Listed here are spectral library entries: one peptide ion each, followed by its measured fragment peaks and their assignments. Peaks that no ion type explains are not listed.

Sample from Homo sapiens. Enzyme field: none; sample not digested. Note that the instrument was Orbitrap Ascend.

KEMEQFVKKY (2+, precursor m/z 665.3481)
136.076 1 immonium Y
240.134 2 b2-H2O
293.150 1 y2-NH3
310.177 8 y2
438.272 3 y3
601.302 1 y9 2+
656.345 2 prec-H2O 2+
793.354 3 b6
812.468 2 y6
864.429 2 a7
875.399 2 b7-NH3
892.424 11 b7
941.514 1 y7
1020.520 11 b8
1072.553 6 y8
1148.614 22 b9
1201.593 5 y9
1329.694 100 prec
Probability: 99%